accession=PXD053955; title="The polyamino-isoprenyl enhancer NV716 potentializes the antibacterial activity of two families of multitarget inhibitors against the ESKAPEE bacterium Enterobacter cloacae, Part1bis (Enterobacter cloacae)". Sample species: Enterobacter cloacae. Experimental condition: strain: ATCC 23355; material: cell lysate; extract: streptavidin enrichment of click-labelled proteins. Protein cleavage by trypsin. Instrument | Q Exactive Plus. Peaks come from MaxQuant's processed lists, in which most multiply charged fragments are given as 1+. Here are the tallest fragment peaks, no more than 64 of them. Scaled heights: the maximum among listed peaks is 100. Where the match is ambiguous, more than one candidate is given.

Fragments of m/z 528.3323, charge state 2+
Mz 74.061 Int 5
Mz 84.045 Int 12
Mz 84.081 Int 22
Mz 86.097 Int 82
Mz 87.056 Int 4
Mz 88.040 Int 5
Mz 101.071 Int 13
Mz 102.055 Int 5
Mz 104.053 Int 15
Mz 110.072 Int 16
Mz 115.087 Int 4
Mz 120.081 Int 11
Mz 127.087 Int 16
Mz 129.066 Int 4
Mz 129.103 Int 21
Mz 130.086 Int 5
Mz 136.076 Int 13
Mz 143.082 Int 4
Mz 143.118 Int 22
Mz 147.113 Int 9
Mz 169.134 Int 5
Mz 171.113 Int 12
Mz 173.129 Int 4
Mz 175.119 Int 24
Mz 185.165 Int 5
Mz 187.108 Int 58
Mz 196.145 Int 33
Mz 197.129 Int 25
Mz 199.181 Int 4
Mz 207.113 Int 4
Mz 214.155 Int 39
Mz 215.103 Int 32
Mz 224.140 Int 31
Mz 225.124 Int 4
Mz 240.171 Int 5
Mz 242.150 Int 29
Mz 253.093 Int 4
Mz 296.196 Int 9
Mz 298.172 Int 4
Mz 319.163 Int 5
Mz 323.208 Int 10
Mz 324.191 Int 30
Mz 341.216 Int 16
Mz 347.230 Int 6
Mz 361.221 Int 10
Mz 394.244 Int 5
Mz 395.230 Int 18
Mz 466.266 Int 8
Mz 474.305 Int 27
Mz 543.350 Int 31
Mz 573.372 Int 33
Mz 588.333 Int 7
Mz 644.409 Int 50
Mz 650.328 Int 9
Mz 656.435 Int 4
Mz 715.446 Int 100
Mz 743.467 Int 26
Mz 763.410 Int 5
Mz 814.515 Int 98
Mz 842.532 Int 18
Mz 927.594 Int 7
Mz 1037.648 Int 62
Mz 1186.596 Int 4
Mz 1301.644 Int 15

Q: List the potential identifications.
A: QLVAAVLSVR 0.99

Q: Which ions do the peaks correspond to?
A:
84.05 → imm(Q-NH3)
86.10 → imm(L/I)
101.07 → a(1)
115.09 → AA-CO internal
143.08 → AA internal
143.12 → VA-CO internal
171.11 → VA internal
175.12 → y(1)
187.11 → SV internal
214.16 → a(2)
224.14 → b(2)-H2O
225.12 → b(2)-NH3
242.15 → b(2)
323.21 → b(3)-H2O
324.19 → b(3)-NH3
341.22 → b(3)
361.22 → y(3)
394.24 → b(4)-H2O
395.23 → b(4)-NH3
466.27 → b(5)-NH3
474.31 → y(4)
573.37 → y(5)
644.41 → y(6)
715.45 → y(7)
814.52 → y(8)
927.59 → y(9)

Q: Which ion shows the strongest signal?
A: At m/z 715.446 the ion is y(7), which denotes the last 7 residues (AAVLSVR), charge 1+.